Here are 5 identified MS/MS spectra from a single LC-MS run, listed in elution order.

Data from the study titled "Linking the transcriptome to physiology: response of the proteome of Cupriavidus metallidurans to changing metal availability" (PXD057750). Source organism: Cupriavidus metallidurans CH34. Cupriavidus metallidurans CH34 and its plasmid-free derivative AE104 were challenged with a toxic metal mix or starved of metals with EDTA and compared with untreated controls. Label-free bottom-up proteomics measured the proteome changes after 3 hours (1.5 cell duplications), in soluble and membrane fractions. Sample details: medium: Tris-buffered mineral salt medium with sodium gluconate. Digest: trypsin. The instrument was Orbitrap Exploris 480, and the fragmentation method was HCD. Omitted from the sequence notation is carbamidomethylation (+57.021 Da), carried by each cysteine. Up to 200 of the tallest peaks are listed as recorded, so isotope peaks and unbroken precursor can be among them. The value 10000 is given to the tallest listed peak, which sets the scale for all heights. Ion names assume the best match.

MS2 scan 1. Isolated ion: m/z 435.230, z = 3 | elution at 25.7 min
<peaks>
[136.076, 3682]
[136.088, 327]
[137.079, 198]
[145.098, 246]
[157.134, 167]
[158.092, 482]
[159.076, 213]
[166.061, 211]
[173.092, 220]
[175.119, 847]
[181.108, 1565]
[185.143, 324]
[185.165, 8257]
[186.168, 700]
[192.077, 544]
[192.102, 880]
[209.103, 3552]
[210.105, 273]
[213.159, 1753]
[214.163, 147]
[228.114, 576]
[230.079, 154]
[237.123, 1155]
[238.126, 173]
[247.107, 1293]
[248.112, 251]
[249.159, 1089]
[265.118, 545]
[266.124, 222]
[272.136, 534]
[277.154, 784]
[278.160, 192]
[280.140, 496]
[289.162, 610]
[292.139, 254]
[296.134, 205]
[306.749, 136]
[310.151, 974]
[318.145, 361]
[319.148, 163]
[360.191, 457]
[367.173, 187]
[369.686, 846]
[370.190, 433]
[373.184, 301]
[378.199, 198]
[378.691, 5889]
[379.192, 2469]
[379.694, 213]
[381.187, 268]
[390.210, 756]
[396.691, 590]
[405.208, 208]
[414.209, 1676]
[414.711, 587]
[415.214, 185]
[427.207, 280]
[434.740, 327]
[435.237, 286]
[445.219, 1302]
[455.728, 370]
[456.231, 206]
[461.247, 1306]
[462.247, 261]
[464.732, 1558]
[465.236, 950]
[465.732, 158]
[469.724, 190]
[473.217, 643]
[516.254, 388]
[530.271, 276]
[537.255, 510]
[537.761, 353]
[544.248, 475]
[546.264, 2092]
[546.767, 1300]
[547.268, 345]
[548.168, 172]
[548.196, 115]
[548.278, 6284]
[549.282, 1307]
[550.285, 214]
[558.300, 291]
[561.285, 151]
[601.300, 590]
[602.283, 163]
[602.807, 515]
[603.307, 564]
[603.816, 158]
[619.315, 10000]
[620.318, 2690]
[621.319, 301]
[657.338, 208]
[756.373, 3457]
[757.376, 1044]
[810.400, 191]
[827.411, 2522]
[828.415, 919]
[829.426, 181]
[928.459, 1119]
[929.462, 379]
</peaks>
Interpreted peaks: 175.12 = y(1) +R; 289.16 = y(3) +GG; 390.21 = y(4) +T; 461.25 = y(5) +A; 548.28 = y(6) +S; 619.32 = y(7) +A; 756.37 = y(8) +H; 378.69 = y(8)^2; 827.41 = y(9) +A; 414.21 = y(9)^2; 928.46 = y(10) +T; 464.73 = y(10)^2; 546.26 = y(11)^2 +Y; 602.81 = y(12)^2 +L; 213.16 = b(2) +VL; 158.09 = y(1)-NH3; 272.14 = y(3)-NH3; 373.18 = y(4)-NH3; 530.27 = y(6)-H2O; 601.30 = y(7)-H2O; 602.28 = y(7)-NH3; 369.69 = y(8)-H2O^2; 405.21 = y(9)-H2O^2; 455.73 = y(10)-H2O^2; 537.26 = y(11)-H2O^2; 185.17 = a(2); 145.10 = int(TA-CO); 159.08 = int(AS); 173.09 = int(TA); 181.11 = int(AH-CO); 209.10 = int(AH); 237.12 = int(YT-CO); 247.11 = int(YT-H2O); 249.16 = int(LY-CO); 265.12 = int(YT); 277.15 = int(LY); 280.14 = int(AHA); 292.14 = int(TAH-H2O); 296.13 = int(HAS); 310.15 = int(TAH); 367.17 = int(AHAS); 381.19 = int(TAHA); 473.22 = int(YTAH); 136.08 = Imm-Y; 137.08 = Imm-Y isotope; 186.17 = a(2) isotope; 210.11 = int(AH) isotope; 214.16 = b(2) isotope; 238.13 = int(YT-CO) isotope; 248.11 = int(YT-H2O) isotope; 266.12 = int(YT) isotope; 278.16 = int(LY) isotope; 370.19 = y(8)-H2O^2 isotope; 379.19 = y(8)^2 isotope; 379.69 = y(8)^2 2nd isotope; 414.71 = y(9)^2 isotope; 415.21 = y(9)^2 2nd isotope; 456.23 = y(10)-H2O^2 isotope; 462.25 = y(5) isotope; 465.24 = y(10)^2 isotope; 537.76 = y(11)-H2O^2 isotope; 546.77 = y(11)^2 isotope; 547.27 = y(11)^2 2nd isotope; 549.28 = y(6) isotope; 550.29 = y(6) 2nd isotope; 603.31 = y(12)^2 isotope; 620.32 = y(7) isotope; 621.32 = y(7) 2nd isotope; 757.38 = y(8) isotope; 828.42 = y(9) isotope; 929.46 = y(10) isotope
Candidate: VLYTAHASATGGR (confident)

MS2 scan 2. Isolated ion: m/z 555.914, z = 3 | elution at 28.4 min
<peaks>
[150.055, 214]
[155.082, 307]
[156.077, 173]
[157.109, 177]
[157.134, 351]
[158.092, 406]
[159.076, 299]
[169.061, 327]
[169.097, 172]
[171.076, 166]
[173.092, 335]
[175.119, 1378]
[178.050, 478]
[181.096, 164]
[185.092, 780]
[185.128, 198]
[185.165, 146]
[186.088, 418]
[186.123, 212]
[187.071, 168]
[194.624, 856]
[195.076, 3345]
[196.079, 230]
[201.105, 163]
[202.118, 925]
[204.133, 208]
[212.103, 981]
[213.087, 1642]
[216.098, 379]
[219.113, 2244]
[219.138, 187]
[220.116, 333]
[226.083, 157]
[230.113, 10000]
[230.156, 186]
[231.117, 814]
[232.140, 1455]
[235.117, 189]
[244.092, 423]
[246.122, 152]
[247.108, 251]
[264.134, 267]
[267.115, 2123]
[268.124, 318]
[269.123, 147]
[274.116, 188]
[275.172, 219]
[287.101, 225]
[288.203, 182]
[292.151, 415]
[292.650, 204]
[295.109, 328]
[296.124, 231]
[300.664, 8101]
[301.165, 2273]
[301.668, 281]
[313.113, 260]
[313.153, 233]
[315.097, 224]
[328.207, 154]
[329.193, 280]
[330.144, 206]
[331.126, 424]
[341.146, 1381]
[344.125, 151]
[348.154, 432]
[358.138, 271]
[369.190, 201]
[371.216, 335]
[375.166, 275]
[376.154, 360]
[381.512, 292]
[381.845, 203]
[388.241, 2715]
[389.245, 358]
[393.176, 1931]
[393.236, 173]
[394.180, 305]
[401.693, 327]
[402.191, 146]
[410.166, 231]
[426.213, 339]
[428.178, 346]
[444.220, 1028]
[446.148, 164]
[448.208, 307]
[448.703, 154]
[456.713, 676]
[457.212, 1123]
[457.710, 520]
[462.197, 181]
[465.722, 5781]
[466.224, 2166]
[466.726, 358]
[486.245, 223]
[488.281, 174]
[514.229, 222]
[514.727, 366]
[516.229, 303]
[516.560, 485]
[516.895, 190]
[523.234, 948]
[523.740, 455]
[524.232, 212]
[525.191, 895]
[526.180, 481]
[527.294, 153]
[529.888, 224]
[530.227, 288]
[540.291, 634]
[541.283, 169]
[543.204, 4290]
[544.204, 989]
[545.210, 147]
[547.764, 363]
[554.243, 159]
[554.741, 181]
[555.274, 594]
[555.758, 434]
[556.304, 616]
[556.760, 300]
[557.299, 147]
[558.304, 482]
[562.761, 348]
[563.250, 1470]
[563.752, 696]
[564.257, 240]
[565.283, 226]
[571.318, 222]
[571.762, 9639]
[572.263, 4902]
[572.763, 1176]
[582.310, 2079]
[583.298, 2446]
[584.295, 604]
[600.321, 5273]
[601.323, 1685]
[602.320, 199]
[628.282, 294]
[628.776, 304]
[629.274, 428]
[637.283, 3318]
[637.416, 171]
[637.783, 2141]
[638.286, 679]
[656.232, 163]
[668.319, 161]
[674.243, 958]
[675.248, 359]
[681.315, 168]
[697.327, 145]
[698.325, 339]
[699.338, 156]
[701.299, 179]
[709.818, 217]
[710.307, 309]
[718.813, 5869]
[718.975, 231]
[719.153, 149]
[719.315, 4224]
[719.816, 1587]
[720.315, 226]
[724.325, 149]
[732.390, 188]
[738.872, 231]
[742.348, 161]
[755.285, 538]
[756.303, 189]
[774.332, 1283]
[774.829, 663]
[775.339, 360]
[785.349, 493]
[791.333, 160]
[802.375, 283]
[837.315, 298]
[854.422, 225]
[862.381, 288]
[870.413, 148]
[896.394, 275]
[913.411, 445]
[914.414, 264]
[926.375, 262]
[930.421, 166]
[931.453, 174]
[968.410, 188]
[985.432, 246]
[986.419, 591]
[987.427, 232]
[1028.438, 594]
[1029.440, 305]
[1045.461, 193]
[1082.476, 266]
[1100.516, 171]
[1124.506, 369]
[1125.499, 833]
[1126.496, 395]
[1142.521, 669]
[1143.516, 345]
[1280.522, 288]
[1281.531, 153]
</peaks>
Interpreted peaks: 175.12 = y(1) +R; 232.14 = y(2) +G; 388.24 = y(3) +R; 194.62 = y(3)^2; 600.32 = y(5) +PD; 300.66 = y(5)^2; 802.38 = y(7) +SD; 401.69 = y(7)^2; 465.72 = y(8)^2 +Q; 1045.46 = y(9) +D; 523.23 = y(9)^2; 1142.52 = y(10) +P; 571.76 = y(10)^2; 637.28 = y(11)^2 +M; 718.81 = y(12)^2 +Y; 230.11 = b(2) +TQ; 393.18 = b(3) +Y; 157.11 = y(1)-H2O; 158.09 = y(1)-NH3; 371.22 = y(3)-NH3; 486.25 = y(4)-NH3; 582.31 = y(5)-H2O; 583.30 = y(5)-NH3; 292.15 = y(5)-NH3^2; 698.33 = y(6)-NH3; 785.35 = y(7)-NH3; 913.41 = y(8)-NH3; 456.71 = y(8)-H2O^2; 457.21 = y(8)-NH3^2; 1028.44 = y(9)-NH3; 514.23 = y(9)-H2O^2; 514.73 = y(9)-NH3^2; 1124.51 = y(10)-H2O; 1125.50 = y(10)-NH3; 562.76 = y(10)-H2O^2; 563.25 = y(10)-NH3^2; 628.28 = y(11)-H2O^2; 710.31 = y(12)-NH3^2; 774.33 = y(13)-NH3^2; 212.10 = b(2)-H2O; 213.09 = b(2)-NH3; 375.17 = b(3)-H2O; 202.12 = a(2); 216.10 = int(QS); 244.09 = int(DQ); 267.12 = int(YM-CO); 295.11 = int(YM); 313.11 = int(DQS-H2O); 331.13 = int(DQS); 341.15 = int(PDQ); 344.13 = int(MPD); 369.19 = int(PDR); 428.18 = int(PDQS); 446.15 = int(DQSD); 543.20 = int(PDQSD); 231.12 = b(2) isotope; 292.65 = y(5)-NH3^2 isotope; 301.17 = y(5)^2 isotope; 301.67 = y(5)^2 2nd isotope; 389.25 = y(3) isotope; 394.18 = b(3) isotope; 402.19 = y(7)^2 isotope; 457.71 = y(8)-NH3^2 isotope; 466.22 = y(8)^2 isotope; 466.73 = y(8)^2 2nd isotope; 523.74 = y(9)^2 isotope; 544.20 = int(PDQSD) isotope; 545.21 = int(PDQSD) 2nd isotope; 563.75 = y(10)-NH3^2 isotope; 564.26 = y(10)-NH3^2 2nd isotope; 572.26 = y(10)^2 isotope; 572.76 = y(10)^2 2nd isotope; 601.32 = y(5) isotope; 637.78 = y(11)^2 isotope; 638.29 = y(11)^2 2nd isotope; 719.32 = y(12)^2 isotope; 719.82 = y(12)^2 2nd isotope; 720.32 = y(12)^2 3rd isotope; 774.83 = y(13)-NH3^2 isotope; 914.41 = y(8)-NH3 isotope; 1029.44 = y(9)-NH3 isotope; 1126.50 = y(10)-NH3 isotope; 1143.52 = y(10) isotope
Candidate: TQYMPDQSDPDRGR (confident)

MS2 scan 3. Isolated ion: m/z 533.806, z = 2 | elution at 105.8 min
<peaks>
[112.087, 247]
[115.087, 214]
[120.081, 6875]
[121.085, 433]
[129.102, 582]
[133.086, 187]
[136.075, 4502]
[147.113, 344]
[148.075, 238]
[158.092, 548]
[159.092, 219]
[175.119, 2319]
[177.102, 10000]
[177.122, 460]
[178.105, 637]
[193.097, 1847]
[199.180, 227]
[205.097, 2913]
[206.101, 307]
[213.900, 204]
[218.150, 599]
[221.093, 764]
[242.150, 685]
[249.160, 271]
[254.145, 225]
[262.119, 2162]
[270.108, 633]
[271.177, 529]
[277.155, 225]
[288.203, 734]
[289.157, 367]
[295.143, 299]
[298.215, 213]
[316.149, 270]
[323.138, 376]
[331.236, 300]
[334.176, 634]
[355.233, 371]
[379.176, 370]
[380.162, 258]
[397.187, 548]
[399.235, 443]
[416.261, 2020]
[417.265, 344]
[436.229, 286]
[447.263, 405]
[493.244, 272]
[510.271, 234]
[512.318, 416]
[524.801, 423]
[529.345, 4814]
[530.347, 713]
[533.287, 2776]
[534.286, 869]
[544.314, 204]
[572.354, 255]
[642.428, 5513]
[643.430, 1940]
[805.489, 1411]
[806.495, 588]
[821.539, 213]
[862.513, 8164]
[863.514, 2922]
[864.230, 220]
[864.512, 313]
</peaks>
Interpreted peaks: 175.12 = y(1) +R; 288.20 = y(2) +I; 416.26 = y(3) +Q; 529.35 = y(4) +L; 642.43 = y(5) +L; 805.49 = y(6) +Y; 862.51 = y(7) +G; 205.10 = b(2) +GF; 262.12 = b(3) +G; 158.09 = y(1)-NH3; 271.18 = y(2)-NH3; 399.24 = y(3)-NH3; 512.32 = y(4)-NH3; 177.10 = a(2); 524.80 = p-H2O^2; 193.10 = int(GY-CO); 221.09 = int(GY); 242.15 = int(LQ); 249.16 = int(YL-CO); 277.16 = int(YL); 334.18 = int(GYL); 355.23 = int(LLQ); 447.26 = int(GYLL); 112.09 = Imm-R-NH3; 120.08 = Imm-F; 136.08 = Imm-Y; 121.09 = Imm-F isotope; 178.11 = a(2) isotope; 206.10 = b(2) isotope; 417.27 = y(3) isotope; 530.35 = y(4) isotope; 643.43 = y(5) isotope; 806.50 = y(6) isotope; 863.51 = y(7) isotope; 864.51 = y(7) 2nd isotope
Candidate: GFGYLLQIR (confident)

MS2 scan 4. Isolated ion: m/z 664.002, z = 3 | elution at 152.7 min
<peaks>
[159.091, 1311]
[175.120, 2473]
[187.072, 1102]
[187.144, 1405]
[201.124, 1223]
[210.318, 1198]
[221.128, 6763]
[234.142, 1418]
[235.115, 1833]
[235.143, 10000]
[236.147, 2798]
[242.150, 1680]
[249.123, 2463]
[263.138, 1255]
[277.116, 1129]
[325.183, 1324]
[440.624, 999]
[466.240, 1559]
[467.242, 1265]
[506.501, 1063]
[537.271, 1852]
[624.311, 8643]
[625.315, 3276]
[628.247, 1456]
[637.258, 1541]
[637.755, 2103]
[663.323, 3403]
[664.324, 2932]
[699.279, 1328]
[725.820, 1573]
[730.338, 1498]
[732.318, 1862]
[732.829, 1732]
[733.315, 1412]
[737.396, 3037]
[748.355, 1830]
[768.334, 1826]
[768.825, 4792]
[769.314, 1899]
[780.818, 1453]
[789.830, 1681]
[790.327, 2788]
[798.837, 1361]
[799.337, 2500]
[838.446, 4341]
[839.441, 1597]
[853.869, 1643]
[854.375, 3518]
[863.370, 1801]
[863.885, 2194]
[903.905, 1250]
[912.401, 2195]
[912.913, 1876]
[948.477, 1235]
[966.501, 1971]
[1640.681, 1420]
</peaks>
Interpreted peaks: 175.12 = y(1) +R; 466.24 = y(4) +SFG; 537.27 = y(5) +A; 624.31 = y(6) +S; 737.40 = y(7) +I; 838.45 = y(8) +T; 966.50 = y(9) +Q; 249.12 = b(2) +TF; 748.36 = b(7); 948.48 = y(9)-H2O; 730.34 = b(7)-H2O; 221.13 = a(2); 242.15 = int(GLA); 625.32 = y(6) isotope
Candidate: TFEEGLAYLQTISASFGR (confident)

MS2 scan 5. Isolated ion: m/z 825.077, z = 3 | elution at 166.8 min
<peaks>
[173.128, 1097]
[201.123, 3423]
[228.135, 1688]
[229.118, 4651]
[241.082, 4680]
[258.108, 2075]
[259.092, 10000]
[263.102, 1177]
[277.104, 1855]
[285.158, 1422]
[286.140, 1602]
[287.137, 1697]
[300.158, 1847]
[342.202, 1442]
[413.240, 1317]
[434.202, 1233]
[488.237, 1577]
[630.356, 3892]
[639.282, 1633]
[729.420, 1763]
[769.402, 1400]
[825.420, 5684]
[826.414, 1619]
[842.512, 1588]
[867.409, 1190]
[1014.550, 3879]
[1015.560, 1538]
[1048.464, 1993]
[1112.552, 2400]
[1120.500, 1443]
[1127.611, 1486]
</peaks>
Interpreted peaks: 630.36 = y(6); 729.42 = y(7) +V; 842.51 = y(8) +L; 1014.55 = y(10) +GD; 229.12 = b(2) +LD; 300.16 = b(3) +A; 413.24 = y(8)-NH3^2; 201.12 = a(2); 286.14 = int(IGD); 1015.56 = y(10) isotope
Candidate: LDAHDAWGFFDAIGDLVVTGPTR (probable)